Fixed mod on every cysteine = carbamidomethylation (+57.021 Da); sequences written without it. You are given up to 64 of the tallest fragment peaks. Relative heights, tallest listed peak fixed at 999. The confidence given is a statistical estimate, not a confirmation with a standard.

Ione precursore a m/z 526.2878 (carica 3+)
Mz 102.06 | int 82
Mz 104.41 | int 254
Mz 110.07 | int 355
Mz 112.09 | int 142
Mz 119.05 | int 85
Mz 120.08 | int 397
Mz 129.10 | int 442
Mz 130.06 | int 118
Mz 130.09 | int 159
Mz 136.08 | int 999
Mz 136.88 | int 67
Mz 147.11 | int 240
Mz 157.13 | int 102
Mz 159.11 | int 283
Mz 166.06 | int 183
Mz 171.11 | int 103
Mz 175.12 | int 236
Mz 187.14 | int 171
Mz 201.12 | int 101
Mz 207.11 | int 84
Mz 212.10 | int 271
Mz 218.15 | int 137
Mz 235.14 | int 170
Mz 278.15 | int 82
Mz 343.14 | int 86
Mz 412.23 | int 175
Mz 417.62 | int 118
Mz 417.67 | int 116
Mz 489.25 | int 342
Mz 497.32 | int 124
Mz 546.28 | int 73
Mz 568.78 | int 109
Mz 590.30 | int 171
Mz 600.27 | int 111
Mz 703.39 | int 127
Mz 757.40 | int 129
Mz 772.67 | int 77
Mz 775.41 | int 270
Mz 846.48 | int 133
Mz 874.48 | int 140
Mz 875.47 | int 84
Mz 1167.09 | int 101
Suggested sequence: RPGTIYSVLTPNMK 99%
Cleavages seen: 7 of 13
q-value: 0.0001
Source protein: HMGL-like protein (L490_5095, A0ABR4RFS1)
Protein positions: 72-85
Fragment ions:
mz,ion
112.09,Imm-R-NH3
129.10,y1-H2O
130.09,y1-NH3
136.08,Imm-Y
147.11,y1
278.15,y2
343.14,int PNM
412.23,b4
489.25,y4
590.30,y5
757.40,b7-H2O
775.41,b7
846.48,a8
874.48,b8

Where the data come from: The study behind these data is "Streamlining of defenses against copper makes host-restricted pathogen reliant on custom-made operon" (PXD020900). Species: Bordetella bronchiseptica. The proteins underwent trypsin digestion. Acquisition instrument: Q Exactive.